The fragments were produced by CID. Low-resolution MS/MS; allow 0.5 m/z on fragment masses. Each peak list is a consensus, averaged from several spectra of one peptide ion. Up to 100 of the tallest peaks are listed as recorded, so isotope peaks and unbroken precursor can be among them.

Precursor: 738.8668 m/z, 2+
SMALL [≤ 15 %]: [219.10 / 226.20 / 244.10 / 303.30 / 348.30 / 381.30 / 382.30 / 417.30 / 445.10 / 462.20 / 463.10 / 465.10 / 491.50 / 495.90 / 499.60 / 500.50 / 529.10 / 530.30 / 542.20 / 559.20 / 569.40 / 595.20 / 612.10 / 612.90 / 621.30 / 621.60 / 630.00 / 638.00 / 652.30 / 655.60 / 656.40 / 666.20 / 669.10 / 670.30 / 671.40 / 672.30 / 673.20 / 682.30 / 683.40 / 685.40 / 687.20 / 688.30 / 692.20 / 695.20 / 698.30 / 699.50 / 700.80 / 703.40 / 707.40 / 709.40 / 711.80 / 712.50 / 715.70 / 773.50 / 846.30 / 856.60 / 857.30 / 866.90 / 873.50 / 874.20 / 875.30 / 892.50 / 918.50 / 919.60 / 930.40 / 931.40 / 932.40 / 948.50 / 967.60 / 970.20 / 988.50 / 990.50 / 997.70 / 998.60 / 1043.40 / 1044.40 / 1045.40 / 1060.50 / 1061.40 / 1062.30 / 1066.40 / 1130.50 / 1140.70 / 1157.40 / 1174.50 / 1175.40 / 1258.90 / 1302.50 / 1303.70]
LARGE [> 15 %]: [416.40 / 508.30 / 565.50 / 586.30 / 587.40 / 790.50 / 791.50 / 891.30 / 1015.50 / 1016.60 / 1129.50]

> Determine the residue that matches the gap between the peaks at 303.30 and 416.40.
The gap is 113.10, which matches leucine or isoleucine (L/I), residue mass 113.08.

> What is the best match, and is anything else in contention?
SMENPQGFGLLQR
Probability correct: 99%

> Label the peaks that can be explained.
1015.50 is y9; 586.30 is y5; 1016.60 is y9 isotope; 790.50 is y7; 508.30 is y9^2+; 891.30 is b8; 565.50 is y10^2+; 1129.50 is y10; 587.40 is y5 isotope; 416.40 is y3; 791.50 is y7 isotope; 874.20 is b8-17; 462.20 is b4; 687.20 is b6; 630.00 is y11^2+; 303.30 is y2; 1061.40 is b10; 1130.50 is y10 isotope; 1174.50 is b11; 918.50 is y8; 1303.70 is b12 isotope; 1302.50 is b12; 1157.40 is b11-17; 1062.30 is b10 isotope; 875.30 is b8-17 isotope; 1044.40 is b10-17; 559.20 is b5; 417.30 is y3 isotope; 688.30 is b6 isotope; 542.20 is b5-17; 1175.40 is b11 isotope; 445.10 is b4-17; 1045.40 is b10-17 isotope; 1043.40 is b10-18; 463.10 is b4 isotope; 219.10 is b2; 930.40 is b9-18; 569.40 is y5-17

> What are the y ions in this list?
y2, y3, y5, y7, y8, y9, y10 and y11.

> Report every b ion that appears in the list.
b2, b4, b5, b6, b8, b10, b11 and b12.

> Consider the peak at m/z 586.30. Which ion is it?
The annotation at m/z 586.30 is y5, which stands for the last 5 residues (GLLQR), charge 1+.

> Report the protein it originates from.
Glucans biosynthesis protein G (mdoG, P33136), residues 303 to 315.